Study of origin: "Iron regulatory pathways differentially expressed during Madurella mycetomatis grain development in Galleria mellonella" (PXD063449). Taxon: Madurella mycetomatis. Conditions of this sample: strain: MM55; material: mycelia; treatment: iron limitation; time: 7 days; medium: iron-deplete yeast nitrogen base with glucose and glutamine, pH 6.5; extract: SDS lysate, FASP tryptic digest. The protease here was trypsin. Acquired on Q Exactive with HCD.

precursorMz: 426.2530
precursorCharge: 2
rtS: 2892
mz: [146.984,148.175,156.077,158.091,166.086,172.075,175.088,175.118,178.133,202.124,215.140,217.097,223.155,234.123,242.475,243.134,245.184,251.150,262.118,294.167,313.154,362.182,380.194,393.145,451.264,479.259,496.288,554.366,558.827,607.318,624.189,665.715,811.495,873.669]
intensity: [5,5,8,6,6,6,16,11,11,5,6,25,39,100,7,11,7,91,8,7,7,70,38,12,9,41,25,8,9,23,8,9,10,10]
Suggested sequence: HLEVQLL
P(correct): 45%
Alternatives: HIEVQLL (prob. 45%)
Leucine and isoleucine cannot be told apart here.
Measured neutral mass: 850.491 Da
Interpreted peaks under the best match: {"y2 +LL": 245.18, "b2 +HL": 251.15, "b3 +E": 380.19, "b4 +V": 479.26, "b5 +Q": 607.32, "b3-18": 362.18, "a2": 223.16, "a4": 451.26, "internal-LE-28": 215.14, "internal-LE": 243.13}